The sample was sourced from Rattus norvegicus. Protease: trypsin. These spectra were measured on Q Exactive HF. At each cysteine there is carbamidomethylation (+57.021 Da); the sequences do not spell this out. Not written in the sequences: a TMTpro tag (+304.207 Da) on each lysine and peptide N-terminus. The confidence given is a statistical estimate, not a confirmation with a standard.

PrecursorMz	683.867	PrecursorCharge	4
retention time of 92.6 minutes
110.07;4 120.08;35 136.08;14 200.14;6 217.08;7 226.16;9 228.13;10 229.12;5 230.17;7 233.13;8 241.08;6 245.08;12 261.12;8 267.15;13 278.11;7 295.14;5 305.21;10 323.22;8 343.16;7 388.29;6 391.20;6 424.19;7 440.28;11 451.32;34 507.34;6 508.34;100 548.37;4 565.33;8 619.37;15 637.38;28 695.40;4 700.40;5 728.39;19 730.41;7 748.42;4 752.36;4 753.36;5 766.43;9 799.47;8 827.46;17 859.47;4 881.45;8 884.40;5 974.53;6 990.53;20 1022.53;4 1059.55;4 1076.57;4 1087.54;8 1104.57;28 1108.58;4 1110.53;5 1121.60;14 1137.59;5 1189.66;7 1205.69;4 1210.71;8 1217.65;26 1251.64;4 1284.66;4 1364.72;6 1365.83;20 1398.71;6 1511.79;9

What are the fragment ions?
  451.32 y(1) +K
  226.16 y(1)++
  508.34 y(2) +G
  637.38 y(3) +E
  766.43 y(4) +E
  881.45 y(5) +D
  1108.58 y(8) +GGL
  859.47 b(4)
  1022.53 b(5) +Y
  1121.60 b(6) +V
  1284.66 b(7) +Y
  1398.71 b(8) +N
  1511.79 b(9) +I
  619.37 y(3)-H2O
  748.42 y(4)-H2O
  200.14 NI-CO internal
  217.08 DE-CO internal
  228.13 NI internal
  229.12 LD internal
  233.13 PY-CO internal
  245.08 DE internal
  261.12 PY internal
  278.11 YN internal
  343.16 GGLD internal
  391.20 YNI internal
  424.19 PYY internal
  120.08 immonium F
  136.08 immonium Y
  305.21 tag ion

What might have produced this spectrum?
FFPYYVYNIIGGLDEEGK
Match confidence: 0.99

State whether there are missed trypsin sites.
None present.

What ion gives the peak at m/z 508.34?
m/z 508.34, ion y(2), the last 2 residues (GK), charge 1+.

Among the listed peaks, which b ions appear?
b4, b5, b6, b7, b8 and b9.